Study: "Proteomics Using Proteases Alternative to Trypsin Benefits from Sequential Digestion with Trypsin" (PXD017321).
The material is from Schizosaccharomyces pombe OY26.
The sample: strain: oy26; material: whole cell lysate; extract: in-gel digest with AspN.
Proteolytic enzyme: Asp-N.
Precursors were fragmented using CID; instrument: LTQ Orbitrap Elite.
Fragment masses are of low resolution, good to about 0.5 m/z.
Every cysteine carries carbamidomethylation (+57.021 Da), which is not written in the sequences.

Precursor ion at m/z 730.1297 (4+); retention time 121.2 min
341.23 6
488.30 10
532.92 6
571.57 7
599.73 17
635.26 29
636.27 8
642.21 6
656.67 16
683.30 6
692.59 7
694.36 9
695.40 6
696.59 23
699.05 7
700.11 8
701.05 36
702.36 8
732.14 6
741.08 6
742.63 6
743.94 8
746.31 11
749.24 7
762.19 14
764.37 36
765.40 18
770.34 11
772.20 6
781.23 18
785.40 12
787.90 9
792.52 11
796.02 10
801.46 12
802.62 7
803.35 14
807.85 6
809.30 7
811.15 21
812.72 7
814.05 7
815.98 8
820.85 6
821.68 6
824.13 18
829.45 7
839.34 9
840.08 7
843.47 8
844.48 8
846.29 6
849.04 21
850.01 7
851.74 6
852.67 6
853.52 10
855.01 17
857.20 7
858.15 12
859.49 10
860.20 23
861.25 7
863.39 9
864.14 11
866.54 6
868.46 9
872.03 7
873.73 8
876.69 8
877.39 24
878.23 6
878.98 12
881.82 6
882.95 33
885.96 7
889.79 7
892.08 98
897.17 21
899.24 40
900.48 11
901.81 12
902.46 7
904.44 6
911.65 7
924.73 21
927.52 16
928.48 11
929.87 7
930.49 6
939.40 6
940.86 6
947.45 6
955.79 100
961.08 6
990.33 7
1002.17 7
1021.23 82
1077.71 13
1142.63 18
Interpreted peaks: 341.23 y3; 488.30 y4; 635.26 y5; 764.37 y6; 877.39 y7; 892.08 y15²⁺; 927.52 y16²⁺; 873.73 y24³⁺; 868.46 b9; 770.34 b15²⁺; 814.05 b16²⁺; 863.39 b17²⁺; 899.24 b18²⁺; 955.79 b19²⁺; 1021.23 b20²⁺; 1077.71 b21²⁺; 924.73 b26³⁺; 746.31 y6-H2O; 882.95 y15-H2O²⁺; 636.27 y5+i; 765.40 y6+i; 878.23 y7+i
Peptide candidates:
- DIAGRGIANPVATFRSVALMLEFM(ox)GHQ - 90%
Formula: C128H205N37O37S2
Theoretical neutral mass: 2916.4739 Da
Precursor mass error: +5.4 ppm
Intensity explained: 44%
Bonds covered: 15 of 26
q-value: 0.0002
Species: Schizosaccharomyces pombe
Residues whose order the peaks leave open: D1-A3, G4-N9, P10-V11, T13-R15, G25-H26